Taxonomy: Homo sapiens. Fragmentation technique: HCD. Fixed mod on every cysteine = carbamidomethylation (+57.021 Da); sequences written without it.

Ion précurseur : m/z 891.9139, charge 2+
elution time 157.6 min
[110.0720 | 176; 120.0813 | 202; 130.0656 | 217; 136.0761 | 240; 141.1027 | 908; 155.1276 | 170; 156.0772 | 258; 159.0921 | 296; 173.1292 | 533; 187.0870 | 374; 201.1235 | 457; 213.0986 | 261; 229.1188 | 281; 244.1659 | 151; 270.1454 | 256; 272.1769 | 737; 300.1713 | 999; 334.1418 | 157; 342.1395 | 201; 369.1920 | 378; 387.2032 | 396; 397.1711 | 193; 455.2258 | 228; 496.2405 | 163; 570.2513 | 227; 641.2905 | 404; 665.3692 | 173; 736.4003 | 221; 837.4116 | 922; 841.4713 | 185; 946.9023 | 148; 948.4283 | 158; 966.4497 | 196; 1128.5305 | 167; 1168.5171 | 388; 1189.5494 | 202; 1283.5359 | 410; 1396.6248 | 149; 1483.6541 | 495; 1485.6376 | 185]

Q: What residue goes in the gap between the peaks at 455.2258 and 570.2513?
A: Gap 115.0255: aspartate (D), residue mass 115.0269.

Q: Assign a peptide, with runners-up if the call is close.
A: LWSLDSDEPVADIEGH
Confidence: 99%

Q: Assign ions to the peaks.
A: 300.1713 [b(2)], 837.4116 [y(8)], 272.1769 [a(2)], 173.1292 [int SL-CO], 1483.6541 [y(14)], 201.1235 [int SL], 1283.5359 [y(12)], 641.2905 [y(6)], 387.2032 [b(3)], 1168.5171 [y(11)], 369.1920 [b(3)-H2O], 159.0921 [immonium W], 229.1188 [int LD], 213.0986 [y(2)], 156.0772 [y(1)], 455.2258 [y(4)], 570.2513 [y(5)], 342.1395 [y(3)], 966.4497 [y(9)], 110.0720 [immonium H], 1396.6248 [y(13)]

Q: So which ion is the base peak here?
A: Ion: b(2). m/z: 300.1713. Corresponds to the first 2 residues (LW), charge 1+.

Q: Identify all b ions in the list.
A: b2 and b3.